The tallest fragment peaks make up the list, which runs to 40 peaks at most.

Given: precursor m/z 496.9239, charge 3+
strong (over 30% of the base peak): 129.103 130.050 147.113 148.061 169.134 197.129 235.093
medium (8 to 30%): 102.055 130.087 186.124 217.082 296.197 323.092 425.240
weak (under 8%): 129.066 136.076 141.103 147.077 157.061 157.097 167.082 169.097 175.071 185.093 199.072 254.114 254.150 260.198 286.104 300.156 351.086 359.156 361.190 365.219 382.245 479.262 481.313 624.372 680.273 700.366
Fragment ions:
y1+ 148.061
y1-H2O+ 130.050
y2+ 235.093
b2+ 186.124
Imm-E 102.055
y2-H2O+ 217.082
int PVV 296.197
int PVVE 425.240
b4+ 382.245
b2-NH3+ 169.097
b4-NH3+ 365.219
b5+ 481.313
y7+ 680.273
int PSSS 359.156
int VEA 300.156
int PVVEAK 624.372
Likeliest peptide: GKPVVEAKPSSSSSE
Confidence: 0.90
Not ruled out: none found
Intensity explained: 45% | Bond coverage: 6 of 14 | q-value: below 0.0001 | Neutral mass: 1487.750 Da | Residues whose order the peaks leave open: G1-K2, P3-V4, E6-K8, P9-S13

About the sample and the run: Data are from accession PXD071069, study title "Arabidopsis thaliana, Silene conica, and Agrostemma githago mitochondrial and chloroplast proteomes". The study asks how loss of mitochondrial tRNA and ribosomal protein genes has reshaped the mitochondrial translation machinery, by comparing proteomes of purified mitochondria, purified chloroplasts and total leaf tissue across flowering plants with different mitochondrial gene content. Two biological replicates were taken per species and sample type. This subset holds the Arabidopsis thaliana purified chloroplast replicates. Sample details: organism: Arabidopsis thaliana; strain: Col-0; material: purified chloroplasts from rosette leaves; time: about 9 weeks after sowing; medium: potting mix, short day (10 h light); extract: PreOmics iST lysis, S-trap tryptic digest. The digestion used trypsin. Instrument: Q Exactive HF (fragmentation by HCD).